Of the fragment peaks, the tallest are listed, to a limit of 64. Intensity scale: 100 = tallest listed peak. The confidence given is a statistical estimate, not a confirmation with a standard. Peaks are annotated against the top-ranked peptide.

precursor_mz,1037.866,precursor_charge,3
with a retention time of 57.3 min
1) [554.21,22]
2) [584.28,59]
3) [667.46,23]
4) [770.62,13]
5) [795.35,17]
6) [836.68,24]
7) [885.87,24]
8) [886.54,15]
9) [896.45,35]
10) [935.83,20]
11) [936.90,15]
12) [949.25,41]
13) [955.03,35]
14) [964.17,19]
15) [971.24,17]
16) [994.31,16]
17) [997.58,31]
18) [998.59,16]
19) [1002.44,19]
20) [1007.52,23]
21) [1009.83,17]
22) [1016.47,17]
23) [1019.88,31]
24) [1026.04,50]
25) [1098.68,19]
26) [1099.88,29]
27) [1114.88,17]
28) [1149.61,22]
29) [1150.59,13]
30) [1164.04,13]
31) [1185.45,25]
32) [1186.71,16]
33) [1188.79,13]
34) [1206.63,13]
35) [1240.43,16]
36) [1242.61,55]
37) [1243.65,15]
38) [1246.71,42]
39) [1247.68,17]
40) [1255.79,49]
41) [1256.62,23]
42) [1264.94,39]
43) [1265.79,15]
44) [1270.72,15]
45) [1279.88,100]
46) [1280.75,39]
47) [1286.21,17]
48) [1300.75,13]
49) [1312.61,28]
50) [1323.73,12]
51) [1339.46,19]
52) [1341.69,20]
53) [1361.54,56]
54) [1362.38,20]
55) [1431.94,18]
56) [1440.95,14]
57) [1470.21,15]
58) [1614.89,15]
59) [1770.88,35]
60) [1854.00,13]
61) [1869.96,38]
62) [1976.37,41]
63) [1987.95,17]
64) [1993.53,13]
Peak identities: y4+ = 554.21, y5+ = 667.46, y6+ = 795.35, y7+ = 896.45, y8+ = 997.58, y9+ = 1098.68, y10+ = 1185.45, y11+ = 1242.61, y12+ = 1341.69, y18++ = 1002.44, y23++ = 1264.94, y27++ = 1440.95, b6+ = 584.28, b15+ = 1614.89, b16++ = 836.68, b17+ = 1770.88, b17++ = 885.87, b18+ = 1869.96, b18++ = 935.83, b19++ = 964.17, b20++ = 1007.52, b25++ = 1279.88, b26++ = 1361.54, y12-H2O+ = 1323.73, y23-H2O++ = 1255.79, y27-H2O++ = 1431.94, b19-H2O++ = 955.03, b25-H2O++ = 1270.72, y8+ iso1 = 998.59
Possible identities:
- GC[+71.0371]PAALPLSNLYETLGVVGSTTTQLYTDR (doubtful, 35%)
Measured neutral mass: 3110.576 Da

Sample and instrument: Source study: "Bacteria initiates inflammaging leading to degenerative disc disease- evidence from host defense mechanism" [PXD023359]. The origin of the sample is Homo sapiens. Sample conditions: clinical group: herniated disc. Proteins were digested with trypsin. Acquired on LTQ Orbitrap Velos with CID. Fragments were measured at unit resolution, so match them within 0.5 m/z.